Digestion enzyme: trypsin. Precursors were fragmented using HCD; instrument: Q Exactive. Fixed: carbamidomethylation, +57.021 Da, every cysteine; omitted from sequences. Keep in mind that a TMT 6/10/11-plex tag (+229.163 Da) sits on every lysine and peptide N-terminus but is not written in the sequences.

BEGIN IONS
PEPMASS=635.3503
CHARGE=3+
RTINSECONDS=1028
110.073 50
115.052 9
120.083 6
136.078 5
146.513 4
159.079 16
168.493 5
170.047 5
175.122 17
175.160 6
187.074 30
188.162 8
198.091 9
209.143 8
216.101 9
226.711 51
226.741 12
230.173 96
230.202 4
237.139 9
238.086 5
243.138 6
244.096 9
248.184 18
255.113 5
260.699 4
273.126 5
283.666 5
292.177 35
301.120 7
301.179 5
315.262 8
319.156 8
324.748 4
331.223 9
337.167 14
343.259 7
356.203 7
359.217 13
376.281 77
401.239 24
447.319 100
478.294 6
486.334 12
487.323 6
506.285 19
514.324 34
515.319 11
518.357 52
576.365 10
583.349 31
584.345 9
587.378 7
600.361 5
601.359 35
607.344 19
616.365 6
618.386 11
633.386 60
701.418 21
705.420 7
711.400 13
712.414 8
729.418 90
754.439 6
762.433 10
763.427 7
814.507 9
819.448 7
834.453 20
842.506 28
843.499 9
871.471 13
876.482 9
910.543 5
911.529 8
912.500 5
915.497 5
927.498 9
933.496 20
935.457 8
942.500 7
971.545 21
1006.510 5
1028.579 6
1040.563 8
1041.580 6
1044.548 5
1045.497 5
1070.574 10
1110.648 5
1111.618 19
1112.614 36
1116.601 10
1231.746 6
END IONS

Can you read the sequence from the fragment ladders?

Neutral mass 1903.029 Da (precursor m/z 635.3503, 3+).

y ladder as read from the C-terminus, with water plus a proton (19.018) as the base:
y1 376.281: +357.263 = K(+229.16)
y2 447.319: +71.038 = A
y3 518.357: +71.038 = A
y4 633.386: +115.029 = perhaps D
y5 762.433: +129.047 = E
y6 819.448: +57.015 = G
y7 876.482: +57.034 = G
y8 933.496: +57.014 = G
From the final y ion to the full peptide (MH+): 970.54 = a gap, left open

With a proton (1.007) as the starting point, the b ladder from the N-terminus reads:
b2 401.239: +400.232 = tentatively G + N, after taking off the terminal +229.16, order unknown
b3 514.324: +113.085 = L/I
b4 601.359: +87.035 = S
b5 729.418: +128.059 = Q
b6 842.506: +113.088 = L/I
b7 971.545: +129.039 = E
b8 1028.579: +57.034 = G

These singly charged ions give only part of the sequence: [400.232 Da]LSQLEGGGE[115.029 Da]AAK. Any L could be I.

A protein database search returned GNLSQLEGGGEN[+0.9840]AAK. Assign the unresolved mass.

400.232 Da is [+229.1629]-GN, whose residues add up to 400.227.
115.029 Da is N[+0.9840], whose residues add up to 115.027.
The peptide's calculated mass is 1903.005 Da.

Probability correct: 0.99
Annotation:
447.32,y2
230.17,tag ion
729.42,b5
376.28,y1
633.39,y4
518.36,y3
601.36,b4
514.32,b3
583.35,b4-H2O
187.07,int EG
842.51,b6
401.24,b2
971.55,b7
701.42,a5
933.50,y8
159.08,int EG-CO
711.40,b5-H2O
486.33,a3
515.32,b3 iso1
762.43,y5
244.10,int EGG
198.09,int SQ-H2O
115.05,int GG
814.51,a6
843.50,b6 iso1
584.35,b4-H2O iso1
216.10,int SQ
876.48,y7
712.41,b5-H2O iso1
301.12,int EGGG
763.43,y5 iso1
819.45,y6
616.37,y4-NH3
243.14,int LE
1028.58,b8